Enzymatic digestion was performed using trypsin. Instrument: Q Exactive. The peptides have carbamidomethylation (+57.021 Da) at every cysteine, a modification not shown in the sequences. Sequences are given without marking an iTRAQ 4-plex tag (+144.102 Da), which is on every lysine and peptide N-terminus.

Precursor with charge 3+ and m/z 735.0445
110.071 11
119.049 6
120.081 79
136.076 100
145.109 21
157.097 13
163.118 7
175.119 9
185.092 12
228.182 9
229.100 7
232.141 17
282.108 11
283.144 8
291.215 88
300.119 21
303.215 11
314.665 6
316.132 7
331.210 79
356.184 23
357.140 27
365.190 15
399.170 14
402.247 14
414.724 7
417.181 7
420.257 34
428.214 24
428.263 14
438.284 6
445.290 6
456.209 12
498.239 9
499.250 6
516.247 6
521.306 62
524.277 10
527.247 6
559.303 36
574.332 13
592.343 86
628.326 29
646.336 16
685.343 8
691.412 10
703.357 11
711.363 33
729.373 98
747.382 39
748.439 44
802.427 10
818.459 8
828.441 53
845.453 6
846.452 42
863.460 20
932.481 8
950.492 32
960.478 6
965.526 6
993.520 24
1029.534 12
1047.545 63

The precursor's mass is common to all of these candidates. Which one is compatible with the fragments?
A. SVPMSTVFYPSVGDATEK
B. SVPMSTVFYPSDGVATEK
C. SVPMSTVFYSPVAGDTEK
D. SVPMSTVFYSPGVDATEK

Answer: B

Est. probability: 0.99
Ions assigned: 291.215 is y1 +K, 420.257 is y2 +E, 521.306 is y3 +T, 592.343 is y4 +A, 691.412 is y5 +V, 748.439 is y6 +G, 863.460 is y7 +D, 950.492 is y8 +S, 1047.545 is y9 +P, 524.277 is y9^2+, 232.141 is b1 +S, 331.210 is b2 +V, 428.263 is b3 +P, 559.303 is b4 +M, 646.336 is b5 +S, 747.382 is b6 +T, 846.452 is b7 +V, 993.520 is b8 +F, 402.247 is y2-H2O, 574.332 is y4-H2O, 845.453 is y7-H2O, 932.481 is y8-H2O, 1029.534 is y9-H2O, 628.326 is b5-H2O, 828.441 is b7-H2O, 303.215 is a2, 818.459 is a7, 965.526 is a8, 729.373 is precursor-NH3^3+, 157.097 is internal-GV, 185.092 is internal-PS, 229.100 is internal-PM, 282.108 is internal-PSD-H2O, 300.119 is internal-PSD, 316.132 is internal-PMS, 357.140 is internal-PSDG, 417.181 is internal-PMST, 456.209 is internal-PSDGV, 516.247 is internal-PMSTV, 527.247 is internal-PSDGVA, 120.081 is F immonium, 136.076 is Y immonium, 145.109 is intact tag